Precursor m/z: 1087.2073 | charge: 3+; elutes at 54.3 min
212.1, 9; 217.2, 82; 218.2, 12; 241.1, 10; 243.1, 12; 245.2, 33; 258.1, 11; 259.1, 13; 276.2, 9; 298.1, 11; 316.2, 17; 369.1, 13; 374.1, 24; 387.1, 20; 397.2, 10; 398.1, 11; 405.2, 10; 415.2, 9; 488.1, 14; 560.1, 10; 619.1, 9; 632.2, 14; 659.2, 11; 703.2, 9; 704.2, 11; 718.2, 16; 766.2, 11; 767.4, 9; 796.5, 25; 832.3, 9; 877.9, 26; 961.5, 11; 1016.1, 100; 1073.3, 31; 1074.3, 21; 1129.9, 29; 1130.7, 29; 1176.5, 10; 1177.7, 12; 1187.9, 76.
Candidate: MIEEGVLDDIDYLYGVHVRPIQETQNGR - highly likely
Modified residues: none | Formula: C142H223N39O47S | Calculated mass: 3258.5979 Da | Precursor mass error: +0.7 ppm | Share of listed intensity explained: 35% | Protein: Amidohydrolase AmhX (amhX, P54983) | Location: 134-161 | Organism: Bacillus subtilis
Matched peaks:
212.1, 9 "none"; 217.2, 82 "a2"; 218.2, 12 "none"; 241.1, 10 "none"; 243.1, 12 "none"; 245.2, 33 "b2"; 258.1, 11 "none"; 259.1, 13 "none"; 276.2, 9 "none"; 298.1, 11 "none"; 316.2, 17 "none"; 369.1, 13 "none"; 374.1, 24 "b3"; 387.1, 20 "none"; 397.2, 10 "none"; 398.1, 11 "none"; 405.2, 10 "none"; 415.2, 9 "none"; 488.1, 14 "none"; 560.1, 10 "b5"; 619.1, 9 "none"; 632.2, 14 "none"; 659.2, 11 "b6"; 703.2, 9 "none"; 704.2, 11 "y6"; 718.2, 16 "y12^2"; 766.2, 11 "none"; 767.4, 9 "none"; 796.5, 25 "none"; 832.3, 9 "y7"; 877.9, 26 "y15^2"; 961.5, 11 "none"; 1016.1, 100 "none"; 1073.3, 31 "y18^2"; 1074.3, 21 "none"; 1129.9, 29 "y19^2"; 1130.7, 29 "none"; 1176.5, 10 "none"; 1177.7, 12 "none"; 1187.9, 76 "none".

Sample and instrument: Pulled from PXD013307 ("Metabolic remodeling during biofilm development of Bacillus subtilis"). The sample was sourced from Bacillus subtilis subsp. subtilis NCIB 3610 = ATCC 6051 = DSM 10. The protease here was trypsin. Spectra were acquired by HCD fragmentation. Fragment masses are of low resolution, good to about 0.5 m/z.